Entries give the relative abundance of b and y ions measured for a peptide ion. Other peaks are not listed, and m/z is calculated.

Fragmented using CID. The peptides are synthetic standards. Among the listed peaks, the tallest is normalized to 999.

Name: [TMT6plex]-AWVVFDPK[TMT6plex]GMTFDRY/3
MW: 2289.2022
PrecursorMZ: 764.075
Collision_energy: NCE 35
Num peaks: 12
301.207 10 b1
338.182 40 y2
487.287 20 b2
586.355 30 b3
672.353 999 y9++
685.423 30 b4
832.492 10 b5
852.935 10 y12++
902.469 10 y13++
947.519 380 b6
977.021 60 b13++
995.508 20 y14++

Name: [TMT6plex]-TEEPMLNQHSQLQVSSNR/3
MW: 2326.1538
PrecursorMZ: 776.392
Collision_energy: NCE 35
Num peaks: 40
289.162 60 y2
331.218 30 b1
345.680 20 y6++
376.194 100 y3
402.222 10 y7++
460.260 150 b2
463.226 450 y4
466.251 20 y8++
562.294 330 y5
578.297 340 y10++
589.303 559 b3
642.326 50 y11++
655.324 420 b9++
686.356 90 b4
690.353 749 y6
698.840 649 b10++
755.890 330 y13++
762.869 270 b11++
803.437 420 y7
817.396 529 b5
819.411 500 b12++
821.410 20 y14++
869.936 350 y15++
883.441 490 b13++
930.480 460 b6
931.496 669 y8
932.975 539 b14++
934.458 70 y16++
976.491 90 b15++
998.979 30 y17++
1018.528 999 y9
1020.007 480 b16++
1044.523 310 b7
1077.028 90 b17++
1155.587 360 y10
1172.582 549 b8
1283.645 50 y11
1309.641 30 b9
1396.673 80 b10
1397.688 70 y12

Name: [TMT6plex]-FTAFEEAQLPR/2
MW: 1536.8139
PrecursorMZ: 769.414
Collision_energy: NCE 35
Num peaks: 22
272.172 120 y2
377.239 360 b1
385.256 90 y3
421.722 10 y7++
478.286 320 b2
495.256 30 y8++
513.314 110 y4
549.323 430 b3
581.299 20 y10++
584.352 999 y5
696.392 420 b4
713.394 599 y6
825.434 679 b5
842.437 260 y7
954.477 849 b6
989.505 490 y8
1025.514 220 b7
1060.542 490 y9
1153.573 519 b8
1161.590 809 y10
1266.657 360 b9
1363.710 120 b10